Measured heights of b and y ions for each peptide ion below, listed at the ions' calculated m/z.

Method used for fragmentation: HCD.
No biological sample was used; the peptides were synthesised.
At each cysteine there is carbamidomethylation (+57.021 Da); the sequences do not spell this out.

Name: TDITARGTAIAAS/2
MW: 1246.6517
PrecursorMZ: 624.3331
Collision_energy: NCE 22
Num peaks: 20
106.0499 50 y1
177.0870 330 y2
217.0819 20 b2
248.1241 200 y3
330.1660 20 b3
361.2082 50 y4
432.2453 20 y5
444.2327 100 b9 2+
500.7747 340 b10 2+
536.2933 999 b11 2+
571.8118 719 b12 2+
658.3519 40 b6
746.4155 20 y8
816.4210 60 b8
817.4526 40 y9
887.4581 230 b9
918.5003 30 y10
1000.5422 509 b10
1071.5793 440 b11
1142.6165 30 b12

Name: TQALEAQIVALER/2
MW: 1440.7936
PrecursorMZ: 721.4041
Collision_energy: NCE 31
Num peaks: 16
175.1190 120 y1
230.1135 859 b2
301.1506 739 b3
304.1616 70 y2
414.2347 90 b4
417.2456 80 y3
488.2827 230 y4
587.3511 260 y5
614.3144 40 b6
700.4352 240 y6
742.3730 30 b7
828.4938 370 y7
899.5309 729 y8
1028.5735 839 y9
1141.6576 529 y10
1212.6947 999 y11

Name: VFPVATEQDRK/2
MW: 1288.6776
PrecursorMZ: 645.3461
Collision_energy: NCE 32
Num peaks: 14
147.1128 10 y1
247.1441 100 b2
303.2139 60 y2
344.1969 30 b3
424.2170 60 y7 2+
473.7513 40 y8 2+
522.2776 999 y9 2+
546.2994 40 y4
595.8118 110 y10 2+
675.3420 40 y5
776.3897 110 y6
847.4268 280 y7
946.4952 80 y8
1043.5480 260 y9

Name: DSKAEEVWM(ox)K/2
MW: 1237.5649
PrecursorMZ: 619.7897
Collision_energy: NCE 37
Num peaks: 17
147.1128 471 y1
203.0663 128 b2
294.1482 999 y2
331.1612 114 b3
402.1983 485 b4
480.2275 742 y3
518.7603 228 y8 2+
531.2409 171 b5
562.2762 128 y9 2+
579.2960 328 y4
660.2835 243 b6
708.3385 214 y5
759.3519 385 b7
837.3811 271 y6
908.4182 642 y7
945.4312 128 b8
1036.5132 57 y8

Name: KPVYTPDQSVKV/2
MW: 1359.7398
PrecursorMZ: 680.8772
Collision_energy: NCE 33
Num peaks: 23
226.1550 280 b2
246.1812 999 y2
325.2234 360 b3
345.2496 100 y3
432.2816 140 y4
465.2400 40 b8 2+
488.2867 300 b4
508.7560 100 b9 2+
558.2902 40 b10 2+
560.3402 240 y5
589.3344 480 b5
616.8297 220 y11 2+
622.3377 80 b11 2+
675.3672 40 y6
772.4199 779 y7
801.4141 280 b7
873.4677 440 y8
929.4727 160 b8
1016.5048 539 b9
1036.5310 859 y9
1115.5731 839 b10
1135.5994 480 y10
1232.6521 659 y11

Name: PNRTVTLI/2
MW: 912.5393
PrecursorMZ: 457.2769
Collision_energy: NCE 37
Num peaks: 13
132.1019 810 y1
212.1030 999 b2
235.1295 243 b4 2+
245.1860 243 y2
284.6637 243 b5 2+
335.1876 162 b6 2+
368.2041 297 b3
469.2518 432 b4
568.3202 486 b5
669.3679 945 b6
702.4509 81 y6
782.4519 270 b7
816.4938 216 y7